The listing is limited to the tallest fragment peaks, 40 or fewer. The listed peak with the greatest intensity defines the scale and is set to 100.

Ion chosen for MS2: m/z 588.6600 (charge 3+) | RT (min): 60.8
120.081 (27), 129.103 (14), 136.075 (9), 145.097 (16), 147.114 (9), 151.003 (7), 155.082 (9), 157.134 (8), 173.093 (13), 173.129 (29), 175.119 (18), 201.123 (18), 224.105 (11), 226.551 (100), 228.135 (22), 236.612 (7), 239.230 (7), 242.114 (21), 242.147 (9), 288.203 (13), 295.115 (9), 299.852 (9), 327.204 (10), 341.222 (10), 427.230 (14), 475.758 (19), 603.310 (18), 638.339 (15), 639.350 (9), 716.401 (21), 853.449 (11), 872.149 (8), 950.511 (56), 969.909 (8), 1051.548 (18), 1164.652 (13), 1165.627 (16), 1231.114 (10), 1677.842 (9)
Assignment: ATSIVQLTPHLGEEIR
Chance of being right: 99%
Other candidates: none in contention
Formula: C77H130N22O25
Precursor error: +0.2 ppm
Share of listed intensity explained: 53%
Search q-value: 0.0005
Termini: one end was not made by the enzyme
Peak assignments: 175.119 is y1 | 288.203 is y2 | 603.310 is y5 | 716.401 is y6 | 853.449 is y7 | 427.230 is y7++ | 950.511 is y8 | 475.758 is y8++ | 1051.548 is y9 | 1164.652 is y10 | 173.093 is b2 | 638.339 is y11-NH3++ | 155.082 is b2-H2O | 242.114 is b3-H2O | 145.097 is a2 | 173.129 is SI-CO internal | 201.123 is SI internal | 228.135 is VQ internal

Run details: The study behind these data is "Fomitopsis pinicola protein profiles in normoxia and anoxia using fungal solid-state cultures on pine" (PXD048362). Source species: Fomitopsis pinicola. Enzyme: trypsin. What were the spectra measured on? Orbitrap Exploris 480.